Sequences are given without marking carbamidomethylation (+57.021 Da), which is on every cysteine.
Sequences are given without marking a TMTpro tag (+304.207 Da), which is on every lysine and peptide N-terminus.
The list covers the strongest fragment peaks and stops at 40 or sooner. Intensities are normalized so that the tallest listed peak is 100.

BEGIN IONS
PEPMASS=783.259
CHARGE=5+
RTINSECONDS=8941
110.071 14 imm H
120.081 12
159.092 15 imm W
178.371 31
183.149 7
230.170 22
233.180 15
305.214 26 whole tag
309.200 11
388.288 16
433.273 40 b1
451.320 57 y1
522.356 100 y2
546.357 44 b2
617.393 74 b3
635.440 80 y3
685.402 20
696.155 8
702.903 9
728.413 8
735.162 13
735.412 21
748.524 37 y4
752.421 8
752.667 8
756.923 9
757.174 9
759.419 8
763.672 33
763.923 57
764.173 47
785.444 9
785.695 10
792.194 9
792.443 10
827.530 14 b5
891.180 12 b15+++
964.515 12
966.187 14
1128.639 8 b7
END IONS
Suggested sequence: QLAPIWDKLGETYKDHENIIIAK
Certainty: 90%
Alternatives: n/a
Elemental formula: C156[13C]28H295N35[15N]8O48 | Explained intensity: 54% | Cleavages seen: 10 of 22 | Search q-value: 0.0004 | Taxon: Mus musculus | Neutral mass: 3911.259 Da

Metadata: The sample is from Mus musculus. Sample conditions: material: pancreas tissue; extract: phosphopeptide enrichment (Fe-NTA). The protease here was trypsin. Data were collected with HCD fragmentation on Orbitrap Fusion Lumos.